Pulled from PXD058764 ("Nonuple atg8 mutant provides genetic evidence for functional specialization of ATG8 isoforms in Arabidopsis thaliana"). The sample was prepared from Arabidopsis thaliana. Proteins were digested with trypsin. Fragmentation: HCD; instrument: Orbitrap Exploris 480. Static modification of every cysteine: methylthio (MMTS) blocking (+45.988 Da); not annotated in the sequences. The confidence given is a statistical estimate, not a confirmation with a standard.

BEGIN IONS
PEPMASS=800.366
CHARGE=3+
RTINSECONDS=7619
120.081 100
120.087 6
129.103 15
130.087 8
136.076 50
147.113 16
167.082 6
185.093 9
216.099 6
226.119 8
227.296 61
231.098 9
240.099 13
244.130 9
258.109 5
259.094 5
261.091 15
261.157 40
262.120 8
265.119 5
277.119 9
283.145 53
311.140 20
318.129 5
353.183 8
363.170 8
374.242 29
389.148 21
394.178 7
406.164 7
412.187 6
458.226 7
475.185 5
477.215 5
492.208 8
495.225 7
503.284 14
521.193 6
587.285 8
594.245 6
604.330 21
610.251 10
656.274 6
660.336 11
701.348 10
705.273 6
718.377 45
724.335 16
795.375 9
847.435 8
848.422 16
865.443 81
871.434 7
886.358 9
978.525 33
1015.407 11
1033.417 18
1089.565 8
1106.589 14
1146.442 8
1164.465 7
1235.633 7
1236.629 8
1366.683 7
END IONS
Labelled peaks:
120.081: F immonium
129.103: y1-18
130.087: y1-17
136.076: Y immonium
147.113: y1
216.099: int(NT)
231.098: int(TE)
240.099: int(EQ-18)
244.130: y2-17
258.109: int(EQ)
259.094: int(EE)
261.091: int(EM)
261.157: y2
262.120: int(FN)
265.119: int(YT)
277.119: int(FE)
283.145: a2
311.140: b2
318.129: int(TTD)
363.170: int(FNT)
374.242: y3
389.148: int(MEQ)
394.178: b3-18
406.164: int(FEE)
412.187: b3
458.226: int(NTEI)
492.208: int(FNTE)
495.225: b4-18
503.284: y4
521.193: int(DFEE)
604.330: y5
610.251: b5-18
701.348: y6-17
718.377: y6
847.435: y7-18
848.422: y7-17
865.443: y7
886.358: b7-18
978.525: y8
1015.407: b8-18
1033.417: b8
1089.565: y9-17
1106.589: y9
1146.442: b9-18
1164.465: b9
1235.633: y10
1236.629: y10 13C
1366.683: y11
Proposed peptide: FYTTDFEEMEQLFNTEINK
Reliability: 99%
Calculated mass: 2398.0675 Da
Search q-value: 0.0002
Protein's organism: Arabidopsis thaliana